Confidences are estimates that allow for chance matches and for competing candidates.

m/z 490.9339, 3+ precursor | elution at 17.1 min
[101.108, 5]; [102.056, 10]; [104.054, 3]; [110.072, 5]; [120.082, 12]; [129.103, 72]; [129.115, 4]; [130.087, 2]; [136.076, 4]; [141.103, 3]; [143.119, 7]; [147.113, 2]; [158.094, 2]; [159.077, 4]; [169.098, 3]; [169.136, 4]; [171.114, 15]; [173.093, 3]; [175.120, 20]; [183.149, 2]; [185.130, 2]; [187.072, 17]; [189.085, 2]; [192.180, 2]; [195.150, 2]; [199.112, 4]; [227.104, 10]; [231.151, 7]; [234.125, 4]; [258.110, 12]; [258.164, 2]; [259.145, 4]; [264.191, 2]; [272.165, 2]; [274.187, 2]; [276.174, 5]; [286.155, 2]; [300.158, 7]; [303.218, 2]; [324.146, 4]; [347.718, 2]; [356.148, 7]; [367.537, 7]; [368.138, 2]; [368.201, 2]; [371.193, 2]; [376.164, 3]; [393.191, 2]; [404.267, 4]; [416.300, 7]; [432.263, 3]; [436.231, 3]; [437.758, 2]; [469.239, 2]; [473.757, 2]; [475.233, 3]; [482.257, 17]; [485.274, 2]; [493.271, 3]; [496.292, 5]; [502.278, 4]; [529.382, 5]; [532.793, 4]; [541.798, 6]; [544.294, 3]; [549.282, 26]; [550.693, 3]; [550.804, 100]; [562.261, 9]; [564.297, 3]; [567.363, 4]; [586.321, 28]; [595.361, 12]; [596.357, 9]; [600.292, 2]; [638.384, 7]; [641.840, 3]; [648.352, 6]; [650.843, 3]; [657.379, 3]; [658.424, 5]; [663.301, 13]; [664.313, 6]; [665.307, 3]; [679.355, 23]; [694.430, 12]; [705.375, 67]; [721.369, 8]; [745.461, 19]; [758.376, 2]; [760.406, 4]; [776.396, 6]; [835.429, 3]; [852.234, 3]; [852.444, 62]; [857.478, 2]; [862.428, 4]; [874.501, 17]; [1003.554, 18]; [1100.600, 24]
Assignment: IGEAPEESEILKR - 0.99
Modified residues: none | Molecular formula: C63H107N17O23 | Precursor error: +5.0 ppm | Bonds covered: 12 of 12 | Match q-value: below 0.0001 | Protein match: Citramalate synthase (DEACI_0065, A0A8S0VVG6) | Measured neutral mass: 1469.780 Da
Ion assignments: 175.120 is y1 | 303.218 is y2 | 416.300 is y3 | 529.382 is y4 | 658.424 is y5 | 745.461 is y6 | 874.501 is y7 | 437.758 is y7++ | 1003.554 is y8 | 502.278 is y8++ | 1100.600 is y9 | 550.804 is y9++ | 586.321 is y10++ | 650.843 is y11++ | 679.355 is y12++ | 171.114 is b2 | 300.158 is b3 | 371.193 is b4 | 158.094 is y1-NH3 | 857.478 is y7-NH3 | 493.271 is y8-H2O++ | 541.798 is y9-H2O++ | 641.840 is y11-H2O++ | 143.119 is a2 | 272.165 is a3 | 258.110 is int. GEA | 356.148 is int. PEE | 101.108 is Imm-K | 102.056 is Imm-E | 129.115 is Imm-R
Probably mixed in: KFGVGVSMR (2+), giving 276.174 is b2 | 393.191 is y3 | 432.263 is b4 | 549.282 is y5 | 648.352 is y6 | 705.375 is y7 | 852.444 is y8

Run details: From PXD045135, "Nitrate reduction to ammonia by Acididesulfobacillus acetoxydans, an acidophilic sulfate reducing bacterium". Organism(s): Acididesulfobacillus acetoxydans. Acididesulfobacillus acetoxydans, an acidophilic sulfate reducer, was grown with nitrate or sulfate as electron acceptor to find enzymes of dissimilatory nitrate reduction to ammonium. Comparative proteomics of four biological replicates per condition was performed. Experimental condition: strain: DSM 29876; material: cells; medium: anoxic basal medium with glycerol and yeast extract; time: mid-exponential phase; treatment: nitrate as electron acceptor (20 mM nitrate). The digesting enzyme was trypsin. Measured on Orbitrap Exploris 480 (HCD).